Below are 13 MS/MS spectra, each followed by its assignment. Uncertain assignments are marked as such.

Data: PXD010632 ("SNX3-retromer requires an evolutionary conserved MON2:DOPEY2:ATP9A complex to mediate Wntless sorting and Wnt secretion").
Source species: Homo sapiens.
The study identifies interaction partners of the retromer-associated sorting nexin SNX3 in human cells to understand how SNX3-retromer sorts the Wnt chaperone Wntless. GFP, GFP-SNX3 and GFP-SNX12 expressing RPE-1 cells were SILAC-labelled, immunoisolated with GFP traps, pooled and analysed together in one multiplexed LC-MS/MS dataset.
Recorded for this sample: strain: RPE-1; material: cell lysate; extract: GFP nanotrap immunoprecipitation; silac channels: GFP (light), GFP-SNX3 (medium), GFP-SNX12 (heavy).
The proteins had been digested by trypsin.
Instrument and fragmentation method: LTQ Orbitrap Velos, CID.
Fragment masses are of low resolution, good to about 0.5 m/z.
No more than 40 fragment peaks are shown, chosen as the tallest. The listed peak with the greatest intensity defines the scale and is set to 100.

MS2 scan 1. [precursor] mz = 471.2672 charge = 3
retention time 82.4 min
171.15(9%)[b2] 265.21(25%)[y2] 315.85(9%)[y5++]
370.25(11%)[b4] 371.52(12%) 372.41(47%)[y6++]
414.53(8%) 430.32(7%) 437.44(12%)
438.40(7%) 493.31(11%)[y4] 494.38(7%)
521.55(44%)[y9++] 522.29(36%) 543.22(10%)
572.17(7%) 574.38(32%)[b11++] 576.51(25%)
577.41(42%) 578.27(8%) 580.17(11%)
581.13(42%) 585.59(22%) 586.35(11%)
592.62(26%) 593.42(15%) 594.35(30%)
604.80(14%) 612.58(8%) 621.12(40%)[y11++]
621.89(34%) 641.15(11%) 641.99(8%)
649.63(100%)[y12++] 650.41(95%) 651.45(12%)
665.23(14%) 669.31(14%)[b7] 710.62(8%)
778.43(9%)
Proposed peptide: LGAQLADLHLDNK(+4) [0.99]
Mods: a SILAC label on K13

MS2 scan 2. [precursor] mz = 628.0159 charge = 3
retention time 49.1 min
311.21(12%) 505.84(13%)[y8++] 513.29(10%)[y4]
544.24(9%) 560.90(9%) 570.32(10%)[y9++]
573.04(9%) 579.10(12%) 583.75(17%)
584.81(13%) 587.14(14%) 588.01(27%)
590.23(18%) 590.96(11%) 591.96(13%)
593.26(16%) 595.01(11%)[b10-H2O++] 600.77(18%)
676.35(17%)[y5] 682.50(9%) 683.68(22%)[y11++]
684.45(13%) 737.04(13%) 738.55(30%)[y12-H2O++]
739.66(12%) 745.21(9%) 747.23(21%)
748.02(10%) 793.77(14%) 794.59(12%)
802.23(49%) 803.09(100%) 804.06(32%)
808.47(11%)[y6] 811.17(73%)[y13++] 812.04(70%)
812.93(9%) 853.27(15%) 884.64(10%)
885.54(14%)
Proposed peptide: LM(ox)QQLLESDK(+4)YAER(+6)K(+4) [0.99]
Mods: oxidation on M2, a SILAC label on K10, a heavy SILAC label on R14 and a SILAC label on K15

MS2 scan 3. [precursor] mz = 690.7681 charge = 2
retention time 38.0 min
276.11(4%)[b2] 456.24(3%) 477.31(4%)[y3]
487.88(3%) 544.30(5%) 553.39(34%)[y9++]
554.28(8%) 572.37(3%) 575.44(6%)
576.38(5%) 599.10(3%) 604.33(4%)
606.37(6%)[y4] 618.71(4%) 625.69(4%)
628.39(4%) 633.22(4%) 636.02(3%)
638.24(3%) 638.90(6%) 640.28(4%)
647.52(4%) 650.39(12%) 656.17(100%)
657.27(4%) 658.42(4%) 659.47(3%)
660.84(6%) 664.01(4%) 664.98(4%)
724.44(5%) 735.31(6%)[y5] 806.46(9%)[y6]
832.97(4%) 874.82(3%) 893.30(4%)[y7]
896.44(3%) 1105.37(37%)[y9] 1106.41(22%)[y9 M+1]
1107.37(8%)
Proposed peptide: DC(cam)PDSAEEYER(+10) [0.99]
Mods: carbamidomethylation on C2 and a heavy SILAC label on R11

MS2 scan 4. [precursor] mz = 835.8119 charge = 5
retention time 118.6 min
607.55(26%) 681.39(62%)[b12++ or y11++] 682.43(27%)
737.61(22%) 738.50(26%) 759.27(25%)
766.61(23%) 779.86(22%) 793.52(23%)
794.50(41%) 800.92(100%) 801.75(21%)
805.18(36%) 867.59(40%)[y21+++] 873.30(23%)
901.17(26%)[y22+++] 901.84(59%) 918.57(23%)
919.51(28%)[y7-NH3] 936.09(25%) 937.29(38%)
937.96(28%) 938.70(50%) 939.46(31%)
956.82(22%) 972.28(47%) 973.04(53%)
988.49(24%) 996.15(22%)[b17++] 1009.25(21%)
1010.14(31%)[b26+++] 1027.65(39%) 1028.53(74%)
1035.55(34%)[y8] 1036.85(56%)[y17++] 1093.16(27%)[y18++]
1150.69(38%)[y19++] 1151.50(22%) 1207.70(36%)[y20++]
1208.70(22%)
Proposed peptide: LK(+8)AQAHAENNEFITWNDIQAC(cam)VDHVNLVVQEEHER(+10) [0.90]
Mods: a heavy SILAC label on K2, carbamidomethylation on C21 and a heavy SILAC label on R35

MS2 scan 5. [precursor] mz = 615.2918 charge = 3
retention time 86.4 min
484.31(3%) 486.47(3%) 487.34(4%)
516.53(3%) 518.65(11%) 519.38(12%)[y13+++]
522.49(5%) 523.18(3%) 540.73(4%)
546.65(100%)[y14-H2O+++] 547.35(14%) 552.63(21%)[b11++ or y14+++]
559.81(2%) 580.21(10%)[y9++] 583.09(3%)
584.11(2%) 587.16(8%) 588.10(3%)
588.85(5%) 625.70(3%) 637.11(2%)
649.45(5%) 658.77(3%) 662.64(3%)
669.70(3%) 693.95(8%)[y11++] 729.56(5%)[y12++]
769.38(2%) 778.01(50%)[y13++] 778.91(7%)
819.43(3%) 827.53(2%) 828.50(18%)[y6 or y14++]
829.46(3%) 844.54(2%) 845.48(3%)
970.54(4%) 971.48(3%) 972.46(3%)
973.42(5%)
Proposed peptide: STTPANLDSESEHFFR(+6) [0.90]
Mods: a heavy SILAC label on R16

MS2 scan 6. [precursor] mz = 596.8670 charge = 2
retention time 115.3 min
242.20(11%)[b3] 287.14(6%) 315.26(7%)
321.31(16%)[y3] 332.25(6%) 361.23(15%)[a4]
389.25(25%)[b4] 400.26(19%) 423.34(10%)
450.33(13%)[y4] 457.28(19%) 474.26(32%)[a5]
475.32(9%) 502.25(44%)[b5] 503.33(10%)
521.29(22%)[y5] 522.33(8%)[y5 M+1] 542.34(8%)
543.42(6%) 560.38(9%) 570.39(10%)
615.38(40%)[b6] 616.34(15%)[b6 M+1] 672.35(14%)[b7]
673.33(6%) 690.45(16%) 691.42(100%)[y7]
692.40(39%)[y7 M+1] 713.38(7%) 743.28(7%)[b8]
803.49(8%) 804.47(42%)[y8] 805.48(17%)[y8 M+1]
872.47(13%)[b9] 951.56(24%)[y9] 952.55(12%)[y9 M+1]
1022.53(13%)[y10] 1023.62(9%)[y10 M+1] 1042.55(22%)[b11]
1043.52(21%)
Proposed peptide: GLAFILGAEGIK(+4) [0.99]
Mods: a SILAC label on K12

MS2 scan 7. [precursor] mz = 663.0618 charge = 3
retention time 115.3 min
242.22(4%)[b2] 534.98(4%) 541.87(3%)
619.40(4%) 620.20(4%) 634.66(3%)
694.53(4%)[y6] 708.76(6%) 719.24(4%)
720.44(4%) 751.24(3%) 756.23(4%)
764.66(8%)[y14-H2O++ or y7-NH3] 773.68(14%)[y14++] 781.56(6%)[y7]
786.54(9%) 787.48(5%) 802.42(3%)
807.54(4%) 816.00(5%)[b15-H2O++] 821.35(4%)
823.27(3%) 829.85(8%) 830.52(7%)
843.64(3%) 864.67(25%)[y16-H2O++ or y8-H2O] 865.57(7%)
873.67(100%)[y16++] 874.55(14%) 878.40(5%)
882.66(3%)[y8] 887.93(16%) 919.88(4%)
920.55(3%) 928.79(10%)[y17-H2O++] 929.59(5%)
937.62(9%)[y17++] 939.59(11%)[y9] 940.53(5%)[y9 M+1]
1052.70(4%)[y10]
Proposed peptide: IQSLELDK(+8)LGTSELLLAK(+8) [0.99]
Mods: a heavy SILAC label on K8 and a heavy SILAC label on K18

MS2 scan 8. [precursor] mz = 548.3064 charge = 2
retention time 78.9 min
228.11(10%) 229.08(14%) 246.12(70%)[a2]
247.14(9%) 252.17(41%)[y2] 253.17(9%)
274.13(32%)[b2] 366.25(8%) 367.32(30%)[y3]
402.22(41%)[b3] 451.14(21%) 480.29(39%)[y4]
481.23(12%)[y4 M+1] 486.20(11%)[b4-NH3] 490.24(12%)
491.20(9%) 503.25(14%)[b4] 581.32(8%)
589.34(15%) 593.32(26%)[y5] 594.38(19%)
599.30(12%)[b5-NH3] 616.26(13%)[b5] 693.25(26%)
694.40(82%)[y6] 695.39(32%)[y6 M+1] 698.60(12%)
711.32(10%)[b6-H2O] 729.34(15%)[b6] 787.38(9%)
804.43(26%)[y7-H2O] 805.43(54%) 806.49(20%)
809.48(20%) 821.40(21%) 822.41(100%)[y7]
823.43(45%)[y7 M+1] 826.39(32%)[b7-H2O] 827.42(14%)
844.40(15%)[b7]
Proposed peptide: C(cam)LQTLLDTK(+4) [0.99]
Mods: carbamidomethylation on C1 and a SILAC label on K9

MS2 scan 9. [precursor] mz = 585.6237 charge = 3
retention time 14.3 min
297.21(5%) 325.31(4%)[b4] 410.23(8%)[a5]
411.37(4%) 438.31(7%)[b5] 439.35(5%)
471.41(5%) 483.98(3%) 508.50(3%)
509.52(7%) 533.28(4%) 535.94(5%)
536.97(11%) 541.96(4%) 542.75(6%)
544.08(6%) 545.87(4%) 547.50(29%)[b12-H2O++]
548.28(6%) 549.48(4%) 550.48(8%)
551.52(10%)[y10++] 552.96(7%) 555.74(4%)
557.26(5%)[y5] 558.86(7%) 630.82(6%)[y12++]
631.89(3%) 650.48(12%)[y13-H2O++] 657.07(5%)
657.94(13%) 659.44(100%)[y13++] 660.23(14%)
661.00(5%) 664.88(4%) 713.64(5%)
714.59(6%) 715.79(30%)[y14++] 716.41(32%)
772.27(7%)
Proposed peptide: GGPILGASPHHSSSGEEK(+8) [0.90]
Mods: a heavy SILAC label on K18

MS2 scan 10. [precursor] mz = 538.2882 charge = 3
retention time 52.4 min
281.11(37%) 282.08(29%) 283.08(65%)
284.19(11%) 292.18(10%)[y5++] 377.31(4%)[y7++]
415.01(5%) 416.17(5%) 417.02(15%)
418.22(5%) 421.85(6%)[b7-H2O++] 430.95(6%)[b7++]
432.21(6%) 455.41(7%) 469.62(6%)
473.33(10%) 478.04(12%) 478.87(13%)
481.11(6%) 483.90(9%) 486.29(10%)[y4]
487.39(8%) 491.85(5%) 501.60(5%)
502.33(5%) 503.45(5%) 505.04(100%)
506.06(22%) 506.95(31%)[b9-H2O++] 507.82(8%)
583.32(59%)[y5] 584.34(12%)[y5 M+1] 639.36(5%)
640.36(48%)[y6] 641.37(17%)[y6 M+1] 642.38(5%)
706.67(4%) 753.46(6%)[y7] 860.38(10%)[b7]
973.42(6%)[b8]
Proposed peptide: FK(+8)QM(ox)TEAIGPSTIR(+10) [0.80]

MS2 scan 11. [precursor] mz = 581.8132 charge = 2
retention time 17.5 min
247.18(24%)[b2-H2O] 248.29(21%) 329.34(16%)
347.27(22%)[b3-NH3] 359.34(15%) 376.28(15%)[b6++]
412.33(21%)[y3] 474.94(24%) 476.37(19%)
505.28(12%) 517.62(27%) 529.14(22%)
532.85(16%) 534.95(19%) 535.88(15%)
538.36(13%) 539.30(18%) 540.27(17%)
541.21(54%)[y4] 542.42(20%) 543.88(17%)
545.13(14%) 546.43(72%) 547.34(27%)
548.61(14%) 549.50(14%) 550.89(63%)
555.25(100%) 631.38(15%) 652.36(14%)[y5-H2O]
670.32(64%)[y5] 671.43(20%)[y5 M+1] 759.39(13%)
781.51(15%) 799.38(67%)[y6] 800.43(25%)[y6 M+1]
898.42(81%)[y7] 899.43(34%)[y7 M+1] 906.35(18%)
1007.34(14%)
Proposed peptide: QK(+8)VEEELNR(+10) [0.99]
Mods: a heavy SILAC label on K2 and a heavy SILAC label on R9

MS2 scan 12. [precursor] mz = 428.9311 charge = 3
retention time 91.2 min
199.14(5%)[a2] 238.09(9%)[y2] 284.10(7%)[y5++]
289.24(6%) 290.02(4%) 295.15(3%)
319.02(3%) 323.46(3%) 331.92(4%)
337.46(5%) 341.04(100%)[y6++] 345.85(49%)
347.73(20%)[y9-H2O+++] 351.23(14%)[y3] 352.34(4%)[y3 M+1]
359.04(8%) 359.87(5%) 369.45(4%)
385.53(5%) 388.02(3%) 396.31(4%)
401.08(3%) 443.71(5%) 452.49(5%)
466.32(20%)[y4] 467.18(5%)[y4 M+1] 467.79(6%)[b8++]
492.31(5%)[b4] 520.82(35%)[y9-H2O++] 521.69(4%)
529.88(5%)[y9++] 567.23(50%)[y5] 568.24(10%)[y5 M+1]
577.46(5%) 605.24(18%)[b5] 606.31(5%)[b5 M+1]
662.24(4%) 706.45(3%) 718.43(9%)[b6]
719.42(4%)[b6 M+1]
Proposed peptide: LIHQLLTDIGR(+6) [0.99]
Mods: a heavy SILAC label on R11

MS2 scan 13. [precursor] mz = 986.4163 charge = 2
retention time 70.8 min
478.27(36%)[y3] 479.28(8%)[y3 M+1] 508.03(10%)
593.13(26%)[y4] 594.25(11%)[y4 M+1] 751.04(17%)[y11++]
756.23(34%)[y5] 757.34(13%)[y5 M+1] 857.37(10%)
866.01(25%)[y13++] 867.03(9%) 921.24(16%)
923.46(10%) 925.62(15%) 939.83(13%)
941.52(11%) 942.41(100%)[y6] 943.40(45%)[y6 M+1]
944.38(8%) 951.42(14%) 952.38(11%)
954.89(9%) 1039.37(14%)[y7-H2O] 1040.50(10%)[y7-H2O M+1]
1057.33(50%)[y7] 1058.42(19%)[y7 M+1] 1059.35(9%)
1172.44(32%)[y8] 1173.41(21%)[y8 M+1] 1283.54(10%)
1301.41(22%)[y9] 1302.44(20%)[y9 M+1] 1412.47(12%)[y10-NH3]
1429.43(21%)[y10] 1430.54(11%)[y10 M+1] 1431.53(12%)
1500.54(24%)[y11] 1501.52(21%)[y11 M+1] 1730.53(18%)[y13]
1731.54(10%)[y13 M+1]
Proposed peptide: LQTEAQEDDWYDC(cam)HR(+6) [0.99]
Mods: carbamidomethylation on C13 and a heavy SILAC label on R15